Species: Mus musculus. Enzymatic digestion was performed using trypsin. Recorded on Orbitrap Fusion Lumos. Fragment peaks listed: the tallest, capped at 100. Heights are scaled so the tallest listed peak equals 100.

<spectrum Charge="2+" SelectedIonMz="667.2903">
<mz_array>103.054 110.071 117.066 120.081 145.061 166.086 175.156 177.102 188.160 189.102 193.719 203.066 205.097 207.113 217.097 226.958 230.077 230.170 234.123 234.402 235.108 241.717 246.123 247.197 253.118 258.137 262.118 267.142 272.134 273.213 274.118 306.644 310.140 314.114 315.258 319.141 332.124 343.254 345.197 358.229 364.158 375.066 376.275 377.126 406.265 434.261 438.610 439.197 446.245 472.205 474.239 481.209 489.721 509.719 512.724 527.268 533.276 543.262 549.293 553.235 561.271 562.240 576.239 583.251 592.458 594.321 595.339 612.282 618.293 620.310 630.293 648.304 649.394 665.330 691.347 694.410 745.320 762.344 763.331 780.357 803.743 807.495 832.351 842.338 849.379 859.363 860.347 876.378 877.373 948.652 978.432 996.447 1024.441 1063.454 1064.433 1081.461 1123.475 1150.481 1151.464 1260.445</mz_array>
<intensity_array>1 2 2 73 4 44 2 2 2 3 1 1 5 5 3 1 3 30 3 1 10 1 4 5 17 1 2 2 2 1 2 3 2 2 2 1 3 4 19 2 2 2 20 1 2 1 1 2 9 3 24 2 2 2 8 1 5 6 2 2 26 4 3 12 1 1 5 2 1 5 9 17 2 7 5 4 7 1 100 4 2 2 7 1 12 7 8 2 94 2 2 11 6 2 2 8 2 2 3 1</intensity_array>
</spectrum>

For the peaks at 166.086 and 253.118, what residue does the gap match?
Gap: 87.032 | Match: serine (S) | Residue mass: 87.032

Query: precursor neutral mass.
Using (m/z − 1.00728) × 2, the mass is 1332.566 Da.

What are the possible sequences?
1. [TMT6plex]-DESSDNFGSF 99%

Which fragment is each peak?
117.066 = internal GS-28 | 120.081 = imm. F | 145.061 = internal GS | 166.086 = y1 | 177.102 = internal FG-28 | 203.066 = internal SD | 205.097 = internal FG | 230.077 = internal DN | 230.170 = cleaved tag | 234.123 = internal NF-28 | 235.108 = y2-18 | 253.118 = y2 | 262.118 = internal NF | 310.140 = y3 | 319.141 = internal NFG | 345.197 = b1 | 439.197 = y4-18 | 446.245 = a2 | 474.239 = b2 | 533.276 = a3 | 543.262 = b3-18 | 553.235 = y5-18 | 561.271 = b3 | 620.310 = a4 | 630.293 = b4-18 | 648.304 = b4 | 745.320 = b5-18 | 763.331 = b5 | 842.338 = y8-18 | 849.379 = a6 | 859.363 = b6-18 | 860.347 = y8 | 877.373 = b6 | 996.447 = a7 | 1024.441 = b7 | 1063.454 = b8-18 | 1064.433 = b8-17 | 1081.461 = b8 | 1150.481 = b9-18 | 1151.464 = b9-17